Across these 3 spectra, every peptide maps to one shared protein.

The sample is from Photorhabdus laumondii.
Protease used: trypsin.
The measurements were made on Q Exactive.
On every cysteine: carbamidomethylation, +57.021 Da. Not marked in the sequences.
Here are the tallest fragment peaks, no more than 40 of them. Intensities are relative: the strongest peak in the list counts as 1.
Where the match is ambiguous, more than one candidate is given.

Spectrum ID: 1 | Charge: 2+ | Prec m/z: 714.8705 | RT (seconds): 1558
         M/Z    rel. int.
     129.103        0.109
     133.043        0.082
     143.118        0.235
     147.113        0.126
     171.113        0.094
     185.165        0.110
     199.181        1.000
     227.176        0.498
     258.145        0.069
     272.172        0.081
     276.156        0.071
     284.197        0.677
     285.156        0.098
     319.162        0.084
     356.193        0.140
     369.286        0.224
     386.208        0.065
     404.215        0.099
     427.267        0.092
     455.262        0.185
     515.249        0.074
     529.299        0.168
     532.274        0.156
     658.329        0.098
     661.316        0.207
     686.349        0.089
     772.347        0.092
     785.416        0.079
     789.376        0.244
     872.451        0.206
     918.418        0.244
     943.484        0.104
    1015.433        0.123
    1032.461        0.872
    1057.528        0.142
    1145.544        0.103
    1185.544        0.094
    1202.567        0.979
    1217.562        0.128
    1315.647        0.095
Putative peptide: ILGINEQEQQEK, 99%
Fragment ions: 129.10 -> y1-H2O, 143.12 -> LG-CO internal, 147.11 -> y1, 171.11 -> LG internal, 199.18 -> a2, 227.18 -> b2, 258.15 -> y2-H2O, 276.16 -> y2, 284.20 -> b3, 285.16 -> GIN internal, 386.21 -> y3-H2O, 404.22 -> y3, 515.25 -> y4-NH3, 532.27 -> y4, 658.33 -> y11²⁺, 661.32 -> y5, 772.35 -> y6-NH3, 789.38 -> y6, 918.42 -> y7, 1015.43 -> y8-NH3, 1032.46 -> y8, 1145.54 -> y9, 1185.54 -> y10-NH3, 1202.57 -> y10, 1315.65 -> y11
Likely co-fragmented peptide: VLCNASVEEGVPR (2+, m/z 715.36): 272.17 -> y2, 686.35 -> y6, 785.42 -> y7, 872.45 -> y8, 943.48 -> y9, 1057.53 -> y10, 1217.56 -> y11

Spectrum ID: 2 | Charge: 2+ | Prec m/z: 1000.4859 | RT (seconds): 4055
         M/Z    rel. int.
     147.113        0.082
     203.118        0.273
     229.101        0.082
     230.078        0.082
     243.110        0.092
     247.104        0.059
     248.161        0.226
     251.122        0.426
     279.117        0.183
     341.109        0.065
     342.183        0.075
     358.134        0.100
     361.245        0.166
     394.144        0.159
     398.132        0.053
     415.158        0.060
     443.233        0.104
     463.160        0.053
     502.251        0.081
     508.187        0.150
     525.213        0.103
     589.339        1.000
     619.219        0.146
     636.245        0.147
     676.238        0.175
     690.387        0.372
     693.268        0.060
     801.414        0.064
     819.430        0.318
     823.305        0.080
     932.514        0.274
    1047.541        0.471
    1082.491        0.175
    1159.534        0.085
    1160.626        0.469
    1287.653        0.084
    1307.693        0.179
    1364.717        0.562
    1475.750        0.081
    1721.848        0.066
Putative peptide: FMDNQGFLDIETPMLTK, 90%
Fragment ions: 147.11 -> y1, 229.10 -> PM internal, 230.08 -> DN internal, 243.11 -> NQ internal, 248.16 -> y2, 251.12 -> a2, 279.12 -> b2, 342.18 -> PML internal, 358.13 -> DNQ internal, 361.25 -> y3, 394.14 -> b3, 415.16 -> DNQG internal, 443.23 -> TPML internal, 508.19 -> b4, 589.34 -> y5, 619.22 -> b5-NH3, 636.25 -> b5, 676.24 -> b6-NH3, 690.39 -> y6, 693.27 -> b6, 801.41 -> y7-H2O, 819.43 -> y7, 823.31 -> b7-NH3, 932.51 -> y8, 1047.54 -> y9, 1160.63 -> y10, 1307.69 -> y11, 1364.72 -> y12, 1475.75 -> y13-NH3, 1721.85 -> y15

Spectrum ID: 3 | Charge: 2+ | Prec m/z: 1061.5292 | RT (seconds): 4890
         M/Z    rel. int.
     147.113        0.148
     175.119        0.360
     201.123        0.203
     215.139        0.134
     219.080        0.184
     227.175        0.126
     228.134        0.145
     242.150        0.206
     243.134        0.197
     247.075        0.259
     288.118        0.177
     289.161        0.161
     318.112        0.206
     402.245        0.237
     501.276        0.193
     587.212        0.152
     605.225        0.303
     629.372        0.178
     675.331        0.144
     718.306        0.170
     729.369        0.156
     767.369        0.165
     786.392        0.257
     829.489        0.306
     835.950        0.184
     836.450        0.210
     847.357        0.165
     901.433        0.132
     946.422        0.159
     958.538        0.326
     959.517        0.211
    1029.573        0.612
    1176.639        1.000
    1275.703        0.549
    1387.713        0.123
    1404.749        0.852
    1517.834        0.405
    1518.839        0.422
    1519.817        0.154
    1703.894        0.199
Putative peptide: DMATGEIEVFAESLNIINR, 99%
Fragment ions: 175.12 -> y1, 201.12 -> SL internal, 215.14 -> EI-CO internal, 219.08 -> a2, 227.18 -> II internal, 228.13 -> LN internal, 243.13 -> EI internal, 247.08 -> b2, 288.12 -> TGE internal, 289.16 -> y2, 318.11 -> b3, 402.25 -> y3, 587.21 -> b6-H2O, 605.23 -> b6, 629.37 -> y5, 718.31 -> b7, 829.49 -> y7, 847.36 -> b8, 946.42 -> b9, 958.54 -> y8, 1029.57 -> y9, 1176.64 -> y10, 1275.70 -> y11, 1387.71 -> y12-NH3, 1404.75 -> y12, 1517.83 -> y13, 1518.84 -> y13 13C, 1519.82 -> y13 13C2, 1703.89 -> y15

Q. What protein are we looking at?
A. Aspartate--tRNA ligase (aspS, Q7MB41).

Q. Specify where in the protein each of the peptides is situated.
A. DMATGEIEVFAESLNIINR (86-104), FMDNQGFLDIETPMLTK (151-167), ILGINEQEQQEK (502-513).

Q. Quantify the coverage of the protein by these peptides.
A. Sequence coverage: 48/590 residues, 8%.